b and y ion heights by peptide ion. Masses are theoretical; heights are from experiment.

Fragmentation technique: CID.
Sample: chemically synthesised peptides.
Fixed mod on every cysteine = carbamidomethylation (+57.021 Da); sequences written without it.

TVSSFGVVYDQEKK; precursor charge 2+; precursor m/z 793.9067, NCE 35
<peaks>
275.2078 | 6 y2
288.1554 | 2 b3
375.1874 | 1 b4
404.2504 | 2 y3
504.7717 | 6 y8^2+
522.2559 | 2 b5
532.3090 | 18 y4
533.2824 | 8 y9^2+
579.2773 | 2 b6
606.8166 | 11 y10^2+
647.3359 | 17 y5
650.3326 | 10 y11^2+
678.3457 | 6 b7
693.8486 | 100 y12^2+
743.3828 | 5 y13^2+
777.4141 | 6 b8
810.3992 | 44 y6
909.4677 | 72 y7
940.4775 | 2 b9
1008.5360 | 16 y8
1055.5044 | 7 b10
1065.5575 | 66 y9
1183.5630 | 1 b11
1212.6259 | 16 y10
1299.6580 | 7 y11
1312.6056 | 5 b12
1386.6899 | 25 y12
1440.7006 | 3 b13
</peaks>

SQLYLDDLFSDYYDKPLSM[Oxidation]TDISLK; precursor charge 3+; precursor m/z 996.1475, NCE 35
<peaks>
329.1819 | 7 b3
347.2289 | 1 y3
460.3130 | 4 y4
492.2453 | 5 b4
560.7996 | 3 y10^2+
605.3293 | 6 b5
624.8470 | 6 y11^2+
676.3876 | 2 y6
682.3605 | 2 y12^2+
720.3563 | 5 b6
763.8922 | 7 y13^2+
823.4230 | 4 y7
835.3832 | 6 b7
845.4238 | 13 y14^2+
902.9373 | 8 y15^2+
910.4550 | 7 y8
933.9252 | 12 b15^2+
946.4533 | 37 y16^2+
948.4673 | 10 b8
982.4517 | 7 b16^2+
1019.9875 | 34 y17^2+
1023.5391 | 3 y9
1038.9937 | 1 b17^2+
1076.5295 | 14 y18^2+
1082.5096 | 2 b18^2+
1095.5356 | 7 b9
1120.5918 | 9 y10
1134.0431 | 30 y19^2+
1156.0273 | 1 b19^2+
1182.5677 | 6 b10
1191.5565 | 78 y20^2+
1206.5513 | 2 b20^2+
1248.6868 | 83 y11
1264.0647 | 3 b21^2+
1297.5947 | 9 b11
1320.6067 | 5 b22^2+
1329.6302 | 100 y22^2+
1363.7137 | 3 y12
1386.1722 | 86 y23^2+
1460.6580 | 2 b12
1738.7483 | 2 b14
</peaks>

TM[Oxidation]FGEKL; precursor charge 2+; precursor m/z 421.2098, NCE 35
<peaks>
132.1019 | 3 y1
249.0903 | 25 b2
260.1969 | 6 y2
355.6625 | 4 b6^2+
370.6860 | 9 y6^2+
389.2395 | 32 y3
396.1588 | 10 b3
446.2609 | 16 y4
453.1802 | 2 b4
582.2228 | 12 b5
593.3293 | 100 y5
710.3178 | 12 b6
740.3647 | 3 y6
</peaks>

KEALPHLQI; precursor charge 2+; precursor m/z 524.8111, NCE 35
<peaks>
258.1448 | 9 b2
260.1605 | 6 y2
329.1819 | 2 b3
338.6925 | 5 b6^2+
373.2445 | 5 y3
395.2345 | 5 b7^2+
442.2660 | 29 b4
459.2638 | 100 b8^2+
460.7636 | 2 y8^2+
510.3035 | 6 y4
539.3188 | 2 b5
607.3562 | 45 y5
676.3777 | 14 b6
720.4403 | 5 y6
789.4617 | 25 b7
791.4774 | 12 y7
917.5203 | 3 b8
920.5200 | 20 y8
</peaks>

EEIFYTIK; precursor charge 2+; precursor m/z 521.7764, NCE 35
<peaks>
259.0925 | 5 b2
260.1969 | 14 y2
262.6576 | 2 y4^2+
336.1918 | 1 y5^2+
361.2445 | 92 y3
372.1765 | 3 b3
392.7338 | 28 y6^2+
457.2551 | 18 y7^2+
671.3763 | 100 y5
682.3083 | 3 b5
783.3560 | 1 b6
784.4603 | 21 y6
896.4400 | 2 b7
</peaks>

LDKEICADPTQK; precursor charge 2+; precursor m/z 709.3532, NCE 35
<peaks>
275.1714 | 1 y2
357.2133 | 4 b3
376.2191 | 2 y3
473.2718 | 92 y4
486.2558 | 12 b4
572.2712 | 1 b10^2+
588.2988 | 7 y5
595.2977 | 22 y10^2+
599.3399 | 15 b5
652.8112 | 7 y11^2+
659.3359 | 10 y6
759.3705 | 6 b6
819.3665 | 32 y7
830.4077 | 8 b7
932.4506 | 26 y8
945.4346 | 100 b8
1061.4932 | 17 y9
1143.5350 | 2 b10
1271.5936 | 3 b11
</peaks>

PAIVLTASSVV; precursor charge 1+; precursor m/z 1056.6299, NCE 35
<peaks>
381.2496 | 6 b4
494.3337 | 17 b5
595.3813 | 17 b6
666.4185 | 44 b7
753.4505 | 94 b8
775.4560 | 11 y8
840.4825 | 39 b9
939.5510 | 100 b10
</peaks>

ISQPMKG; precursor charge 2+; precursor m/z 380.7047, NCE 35
<peaks>
201.1234 | 32 b2
204.1343 | 10 y2
280.6467 | 12 y5^2+
324.1627 | 2 y6^2+
329.1819 | 12 b3
335.1747 | 4 y3
343.1887 | 9 b6^2+
426.2347 | 1 b4
432.2275 | 100 y4
557.2752 | 12 b5
560.2861 | 48 y5
647.3181 | 37 y6
</peaks>

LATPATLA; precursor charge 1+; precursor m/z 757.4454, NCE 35
<peaks>
304.1867 | 2 y3
383.2289 | 8 b4
454.2660 | 15 b5
472.2766 | 100 y5
555.3137 | 27 b6
573.3243 | 24 y6
644.3614 | 8 y7
668.3978 | 78 b7
</peaks>

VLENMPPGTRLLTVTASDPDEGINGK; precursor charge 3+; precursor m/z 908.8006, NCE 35
<peaks>
318.1772 | 3 y3
342.2024 | 1 b3
415.2061 | 2 y8^2+
431.2613 | 1 y4
456.2453 | 3 b4
472.7196 | 2 y9^2+
488.2827 | 5 y5
516.2357 | 1 y10^2+
548.2844 | 1 b10^2+
551.7542 | 2 y11^2+
587.2858 | 13 b5
602.2780 | 2 y12^2+
604.8264 | 3 b11^2+
617.3253 | 5 y6
651.8123 | 1 y13^2+
661.3685 | 5 b12^2+
684.3385 | 4 b6
702.3361 | 4 y14^2+
711.8923 | 5 b13^2+
732.3522 | 3 y7
761.4265 | 13 b14^2+
781.3913 | 4 b7
811.9504 | 12 b15^2+
815.4202 | 6 y16^2+
829.4050 | 68 y8
838.4128 | 28 b8
847.4689 | 20 b16^2+
890.9849 | 100 b17^2+
893.4707 | 10 y17^2+
939.4604 | 10 b9
944.4319 | 18 y9
948.4984 | 32 b18^2+
972.5052 | 2 y19^2+
997.0248 | 3 b19^2+
1021.0317 | 3 y20^2+
1031.4640 | 36 y10
1054.5382 | 3 b20^2+
1069.5580 | 50 y21^2+
1095.5615 | 5 b10
1102.5011 | 18 y11
1119.0596 | 4 b21^2+
1135.0782 | 6 y22^2+
1147.5703 | 8 b22^2+
1192.0997 | 4 y23^2+
1203.5488 | 17 y12
1204.1123 | 29 b23^2+
1208.6456 | 3 b11
1256.6211 | 5 y24^2+
1261.1338 | 5 b24^2+
1289.6445 | 3 b25^2+
1302.6172 | 4 y13
1313.1631 | 1 y25^2+
1321.7296 | 4 b12
1403.6649 | 3 y14
1422.7773 | 3 b13
1516.7489 | 2 y15
1521.8457 | 4 b14
</peaks>

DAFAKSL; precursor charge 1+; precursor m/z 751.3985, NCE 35
<peaks>
219.1339 | 1 y2
334.1397 | 70 b3
347.2289 | 27 y3
405.1768 | 100 b4
418.2660 | 16 y4
533.2719 | 35 b5
565.3344 | 13 y5
620.3038 | 85 b6
636.3715 | 28 y6
</peaks>